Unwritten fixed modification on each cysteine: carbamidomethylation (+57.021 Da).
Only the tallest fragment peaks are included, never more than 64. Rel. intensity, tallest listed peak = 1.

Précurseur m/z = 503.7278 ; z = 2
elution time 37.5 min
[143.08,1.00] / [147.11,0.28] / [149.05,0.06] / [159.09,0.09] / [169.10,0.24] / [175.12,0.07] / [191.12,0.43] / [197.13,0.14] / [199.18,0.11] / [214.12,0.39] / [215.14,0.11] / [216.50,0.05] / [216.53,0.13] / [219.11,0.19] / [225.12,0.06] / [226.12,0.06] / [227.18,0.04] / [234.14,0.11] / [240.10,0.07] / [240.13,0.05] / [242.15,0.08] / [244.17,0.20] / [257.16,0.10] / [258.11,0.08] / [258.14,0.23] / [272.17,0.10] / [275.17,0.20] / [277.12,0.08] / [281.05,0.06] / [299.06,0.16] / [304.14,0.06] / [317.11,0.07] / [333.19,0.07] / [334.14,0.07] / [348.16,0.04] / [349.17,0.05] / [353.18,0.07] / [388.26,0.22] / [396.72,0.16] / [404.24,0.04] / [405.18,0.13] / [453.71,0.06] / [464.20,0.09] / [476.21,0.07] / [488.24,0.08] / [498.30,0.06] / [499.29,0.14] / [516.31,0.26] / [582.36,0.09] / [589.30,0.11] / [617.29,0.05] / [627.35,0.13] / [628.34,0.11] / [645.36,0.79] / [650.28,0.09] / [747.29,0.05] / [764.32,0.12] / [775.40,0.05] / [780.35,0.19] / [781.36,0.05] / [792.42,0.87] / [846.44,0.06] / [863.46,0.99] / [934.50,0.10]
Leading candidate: ELNWDDSK
Reliability: probable
Mods: none; Formula: C43H63N11O17; Monoisotopic mass: 1005.4403 Da; Error: +0.7 ppm; Matched intensity: 10%; Protein match: Glycerol-3-phosphate dehydrogenase, mitochondrial (GPD2, A6QLU1); Taxon: Bos taurus; Measured neutral mass: 1005.441 Da; Residues the ladder does not order: E1-L2
Matched peaks:
y(1)	147.11
y(2)	234.14
y(3)	349.17
y(4)	464.20
y(5)	650.28
y(6)	764.32
y(6)-NH3	747.29
b(2)-H2O	225.12
a(2)	215.14
immonium W	159.09
Probable co-eluting peptide: AAAFEQLQK (2+, m/z 503.27): b(2) 143.08, b(3) 214.12, y(2) 275.17, y(3) 388.26, y(4) 516.31, y(5) 645.36, y(6) 792.42, y(7) 863.46, y(8) 934.50

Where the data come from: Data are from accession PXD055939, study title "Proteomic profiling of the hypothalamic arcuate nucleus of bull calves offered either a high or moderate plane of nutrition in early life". Sample species: Bos taurus. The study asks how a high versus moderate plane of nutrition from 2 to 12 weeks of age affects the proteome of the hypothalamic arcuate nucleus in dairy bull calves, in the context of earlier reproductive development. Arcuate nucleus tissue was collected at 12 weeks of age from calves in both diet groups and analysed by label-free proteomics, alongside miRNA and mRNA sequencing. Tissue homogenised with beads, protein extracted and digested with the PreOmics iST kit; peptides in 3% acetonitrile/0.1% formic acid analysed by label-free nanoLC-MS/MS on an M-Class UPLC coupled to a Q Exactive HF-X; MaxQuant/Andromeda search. Experimental condition: material: hypothalamic arcuate nucleus. The digesting enzyme was trypsin. Peptide fragmentation: HCD.